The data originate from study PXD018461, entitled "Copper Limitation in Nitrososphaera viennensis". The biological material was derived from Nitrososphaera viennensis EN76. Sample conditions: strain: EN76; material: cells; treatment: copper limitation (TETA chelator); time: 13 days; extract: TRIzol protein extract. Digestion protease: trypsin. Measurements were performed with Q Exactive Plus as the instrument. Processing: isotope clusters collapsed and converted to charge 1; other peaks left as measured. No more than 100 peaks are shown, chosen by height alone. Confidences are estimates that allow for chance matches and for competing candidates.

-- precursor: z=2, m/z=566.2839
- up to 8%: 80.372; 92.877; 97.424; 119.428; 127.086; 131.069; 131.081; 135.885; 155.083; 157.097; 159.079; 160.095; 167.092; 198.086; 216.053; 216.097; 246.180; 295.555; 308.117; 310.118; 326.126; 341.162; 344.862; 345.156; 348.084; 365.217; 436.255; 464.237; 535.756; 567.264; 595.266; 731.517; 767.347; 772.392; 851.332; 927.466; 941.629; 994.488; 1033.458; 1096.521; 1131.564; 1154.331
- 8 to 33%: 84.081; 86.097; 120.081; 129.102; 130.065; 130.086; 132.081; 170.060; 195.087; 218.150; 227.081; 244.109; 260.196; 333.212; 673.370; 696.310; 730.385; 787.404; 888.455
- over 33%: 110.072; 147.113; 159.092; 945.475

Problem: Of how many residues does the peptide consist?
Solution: 11 residues in total.

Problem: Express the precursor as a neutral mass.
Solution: It is 1130.553 Da, since (m/z − 1.00728) × 2 gives that value.

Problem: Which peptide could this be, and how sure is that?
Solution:
1. WGTGGPGWSVK 99%

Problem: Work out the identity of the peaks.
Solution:
| m/z | ion |
|---|---|
| 159.092 | imm(W) |
| 945.475 | y10 |
| 147.113 | y1 |
| 129.102 | y1-H2O |
| 787.404 | y8 |
| 130.086 | y1-NH3 |
| 84.081 | imm(K-NH3) |
| 244.109 | b2 |
| 888.455 | y9 |
| 673.370 | y6 |
| 730.385 | y7 |
| 333.212 | y3 |
| 927.466 | y10-H2O |
| 246.180 | y2 |
| 160.095 | imm(W) 13C |
| 216.097 | internal GTG |
| 198.086 | internal GTG-H2O |
| 464.237 | y10-H2O++ |
| 345.156 | b3 |
| 341.162 | internal PGW |
| 595.266 | b7-H2O |